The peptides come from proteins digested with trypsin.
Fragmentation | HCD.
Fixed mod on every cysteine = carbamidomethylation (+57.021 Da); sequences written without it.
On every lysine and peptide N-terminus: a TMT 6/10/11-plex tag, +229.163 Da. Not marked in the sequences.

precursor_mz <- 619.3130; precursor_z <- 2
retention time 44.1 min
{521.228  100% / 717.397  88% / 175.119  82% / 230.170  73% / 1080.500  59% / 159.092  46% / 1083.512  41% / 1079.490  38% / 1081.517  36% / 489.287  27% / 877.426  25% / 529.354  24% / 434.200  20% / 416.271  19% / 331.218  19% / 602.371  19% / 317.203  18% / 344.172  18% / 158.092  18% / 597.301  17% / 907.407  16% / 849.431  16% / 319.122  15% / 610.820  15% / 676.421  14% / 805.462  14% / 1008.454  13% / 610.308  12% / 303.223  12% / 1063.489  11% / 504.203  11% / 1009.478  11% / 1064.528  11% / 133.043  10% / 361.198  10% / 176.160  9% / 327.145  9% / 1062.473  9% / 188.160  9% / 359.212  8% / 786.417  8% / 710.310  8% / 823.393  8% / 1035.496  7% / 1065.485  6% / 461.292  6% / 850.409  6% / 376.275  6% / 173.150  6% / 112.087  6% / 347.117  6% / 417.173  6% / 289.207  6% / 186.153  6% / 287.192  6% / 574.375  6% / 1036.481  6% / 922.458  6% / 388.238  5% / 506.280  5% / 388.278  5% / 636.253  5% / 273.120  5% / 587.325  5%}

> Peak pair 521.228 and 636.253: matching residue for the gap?
For a gap of 115.025, the match is aspartate (D), with residue mass 115.027.

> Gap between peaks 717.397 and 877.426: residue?
With a residue mass of 160.031, cysteine (C) with carbamidomethylation matches the gap of 160.029.

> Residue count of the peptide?
Number of residues: 8.

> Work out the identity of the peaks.
y1+ +R at 175.119; y2+ +W at 361.198; y3+ +C at 521.228; y4+ +D at 636.253; y7+ +GTL at 907.407; b1+ +T at 331.218; b2+ +G at 388.238; b3+ +T at 489.287; b4+ +L at 602.371; b5+ +D at 717.397; b6+ +C at 877.426; y1-NH3+ at 158.092; y2-NH3+ at 344.172; y3-NH3+ at 504.203; a1+ at 303.223; a3+ at 461.292; a4+ at 574.375; a6+ at 849.431; p-H2O++ at 610.308; int. CW-CO at 319.122; int. CW at 347.117; Imm-R-NH3 at 112.087; Imm-C(cam) at 133.043; Imm-W at 159.092; cleaved tag at 230.170

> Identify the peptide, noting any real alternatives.
TGTLDCWR, probability 99%

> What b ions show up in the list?
b1, b2, b3, b4, b5 and b6.